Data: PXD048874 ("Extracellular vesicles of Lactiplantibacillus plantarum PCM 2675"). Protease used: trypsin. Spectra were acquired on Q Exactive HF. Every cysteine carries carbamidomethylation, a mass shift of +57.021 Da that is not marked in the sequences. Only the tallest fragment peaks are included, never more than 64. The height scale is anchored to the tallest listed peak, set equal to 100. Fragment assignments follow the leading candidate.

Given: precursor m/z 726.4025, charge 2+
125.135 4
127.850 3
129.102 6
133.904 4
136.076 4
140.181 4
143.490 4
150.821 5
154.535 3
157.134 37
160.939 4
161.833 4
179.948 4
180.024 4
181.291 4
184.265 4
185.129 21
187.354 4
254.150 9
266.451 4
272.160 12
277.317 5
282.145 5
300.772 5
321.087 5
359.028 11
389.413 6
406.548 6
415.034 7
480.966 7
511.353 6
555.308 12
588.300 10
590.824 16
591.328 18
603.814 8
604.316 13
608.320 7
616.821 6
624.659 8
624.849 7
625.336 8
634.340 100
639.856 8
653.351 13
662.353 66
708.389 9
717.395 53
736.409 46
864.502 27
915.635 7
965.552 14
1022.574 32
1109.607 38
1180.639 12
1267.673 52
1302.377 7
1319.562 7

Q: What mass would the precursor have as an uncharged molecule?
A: The expression (m/z − 1.00728) × 2 evaluates to 1450.790 Da.

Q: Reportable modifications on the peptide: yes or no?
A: Nope.

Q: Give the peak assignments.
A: 634.340 -> y12++ | 717.395 -> prec-H2O++ | 1267.673 -> y12+ | 736.409 -> y6+ | 1109.607 -> y10+ | 157.134 -> a2+ | 1022.574 -> y9+ | 864.502 -> y7+ | 185.129 -> b2+ | 591.328 -> y11++ isotope | 590.824 -> y11++ | 965.552 -> y8+ | 653.351 -> b13++ | 272.160 -> b3+ | 1180.639 -> y11+ | 555.308 -> y10++ | 588.300 -> b7+ | 254.150 -> b3-H2O+ | 625.336 -> y12-H2O++ | 603.814 -> b12++ | 129.102 -> y1-H2O+ | 136.076 -> Y immonium

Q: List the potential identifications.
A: AISASGTKGNYRVK (99%)